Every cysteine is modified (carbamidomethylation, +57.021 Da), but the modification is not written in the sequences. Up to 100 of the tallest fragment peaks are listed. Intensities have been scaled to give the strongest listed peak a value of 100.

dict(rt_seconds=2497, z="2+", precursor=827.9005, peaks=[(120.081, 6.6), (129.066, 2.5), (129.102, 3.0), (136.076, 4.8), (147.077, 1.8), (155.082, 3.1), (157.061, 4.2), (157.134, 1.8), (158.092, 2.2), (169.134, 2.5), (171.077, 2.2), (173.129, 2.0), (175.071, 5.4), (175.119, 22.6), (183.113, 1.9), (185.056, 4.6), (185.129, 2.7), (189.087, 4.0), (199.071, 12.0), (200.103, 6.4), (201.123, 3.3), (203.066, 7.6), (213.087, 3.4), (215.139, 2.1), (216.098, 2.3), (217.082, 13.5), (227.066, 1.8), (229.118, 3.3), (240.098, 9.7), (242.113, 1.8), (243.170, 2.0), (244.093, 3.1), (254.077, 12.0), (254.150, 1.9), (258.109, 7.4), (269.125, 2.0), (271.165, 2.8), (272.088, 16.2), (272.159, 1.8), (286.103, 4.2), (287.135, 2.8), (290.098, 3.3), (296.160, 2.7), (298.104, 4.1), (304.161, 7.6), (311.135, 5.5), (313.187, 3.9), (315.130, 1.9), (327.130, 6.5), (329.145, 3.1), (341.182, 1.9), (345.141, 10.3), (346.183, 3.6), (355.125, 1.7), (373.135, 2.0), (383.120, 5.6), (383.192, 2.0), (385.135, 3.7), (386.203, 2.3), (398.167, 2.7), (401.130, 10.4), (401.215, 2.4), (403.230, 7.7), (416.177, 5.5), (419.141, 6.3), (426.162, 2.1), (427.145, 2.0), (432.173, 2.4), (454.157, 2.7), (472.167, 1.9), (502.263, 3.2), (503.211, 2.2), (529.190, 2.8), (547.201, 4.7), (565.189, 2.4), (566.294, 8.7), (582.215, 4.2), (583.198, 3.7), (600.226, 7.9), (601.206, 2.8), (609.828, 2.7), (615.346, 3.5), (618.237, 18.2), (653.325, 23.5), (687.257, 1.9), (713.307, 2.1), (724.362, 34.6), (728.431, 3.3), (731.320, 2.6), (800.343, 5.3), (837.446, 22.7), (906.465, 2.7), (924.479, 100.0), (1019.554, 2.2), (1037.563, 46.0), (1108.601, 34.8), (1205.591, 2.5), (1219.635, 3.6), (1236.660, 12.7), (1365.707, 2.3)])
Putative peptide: DSSEQAISLASYVER - 99%
Chemical formula: C69H111N19O28
Monoisotopic mass: 1653.7846 Da
Matched intensity: 81%
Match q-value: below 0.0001
Species: Aliivibrio salmonicida
Measured neutral mass: 1653.786 Da
Fragment matches: 136.076 [imm(Y)], 157.134 [int(AI-CO)], 158.092 [y1-NH3], 173.129 [int(IS-CO)], 175.071 [a2], 175.119 [y1], 183.113 [int(IS-H2O)], 185.056 [b2-H2O], 185.129 [int(AI)], 189.087 [int(SE-CO)], 199.071 [int(SE-H2O)], 200.103 [int(QA)], 201.123 [int(IS)], 203.066 [b2], 217.082 [int(SE)], 229.118 [int(VE)], 240.098 [int(EQ-H2O)], 254.150 [int(AIS-H2O)], 258.109 [int(EQ)], 272.088 [b3-H2O], 272.159 [int(AIS)], 287.135 [y2-NH3], 290.098 [b3], 304.161 [y2], 311.135 [int(EQA-H2O)], 313.187 [int(QAI)], 327.130 [int(SEQ-H2O)], 329.145 [int(EQA)], 345.141 [int(SEQ)], 386.203 [y3-NH3], 401.130 [b4-H2O], 403.230 [y3], 416.177 [int(SEQA)], 419.141 [b4], 432.173 [int(SSEQ)], 529.190 [b5-H2O], 547.201 [b5], 566.294 [y4], 600.226 [b6-H2O], 601.206 [b6-NH3], 609.828 [y11-H2O(2+)], 618.237 [b6], 653.325 [y5], 713.307 [b7-H2O], 724.362 [y6], 731.320 [b7], 800.343 [b8-H2O], 837.446 [y7], 906.465 [y8-H2O], 924.479 [y8], 1019.554 [y9-H2O], 1037.563 [y9], 1108.601 [y10], 1219.635 [y11-NH3], 1236.660 [y11], 1365.707 [y12]

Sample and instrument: Sample: Aliivibrio salmonicida LFI1238. Experimental condition: strain: LFI1238; medium: minimal medium with 1% beta-chitin as sole carbon source; time: mid-exponential phase. Enzymatic digestion was performed using trypsin. Fragmentation by HCD; spectra measured on Q Exactive.